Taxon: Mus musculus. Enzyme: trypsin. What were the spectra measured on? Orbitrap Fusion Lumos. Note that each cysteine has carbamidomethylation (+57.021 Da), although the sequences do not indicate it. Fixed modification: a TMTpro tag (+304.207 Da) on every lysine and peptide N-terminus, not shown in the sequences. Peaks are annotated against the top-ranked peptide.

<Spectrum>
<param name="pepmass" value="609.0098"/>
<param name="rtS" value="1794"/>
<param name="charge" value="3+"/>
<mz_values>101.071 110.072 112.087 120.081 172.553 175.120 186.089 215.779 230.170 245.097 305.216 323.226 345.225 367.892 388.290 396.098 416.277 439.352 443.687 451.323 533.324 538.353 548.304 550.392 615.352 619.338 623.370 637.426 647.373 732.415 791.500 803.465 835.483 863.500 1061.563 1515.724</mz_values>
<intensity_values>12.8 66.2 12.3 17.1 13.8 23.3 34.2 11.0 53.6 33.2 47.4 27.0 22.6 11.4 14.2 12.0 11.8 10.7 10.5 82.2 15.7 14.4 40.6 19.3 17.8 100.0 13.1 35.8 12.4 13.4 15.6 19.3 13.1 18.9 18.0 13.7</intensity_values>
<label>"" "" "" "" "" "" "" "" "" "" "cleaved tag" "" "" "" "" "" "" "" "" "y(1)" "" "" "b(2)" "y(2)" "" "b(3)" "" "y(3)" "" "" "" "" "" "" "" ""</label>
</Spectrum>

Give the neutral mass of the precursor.
1824.008 Da, found by subtracting 1.00728 from the m/z and multiplying the difference by 3.

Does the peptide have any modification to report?
Yes (oxidation on M5).

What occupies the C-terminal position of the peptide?
K (lysine).

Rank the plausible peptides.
{"NEAPM[+15.9949]VPESVK": 0.99}

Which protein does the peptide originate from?
Microtubule-associated protein 6 (Map6, Q7TSJ2), residues 751 to 761.

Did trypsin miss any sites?
None.

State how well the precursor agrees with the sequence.
Error +7.0 ppm vs. calculated m/z 609.0056.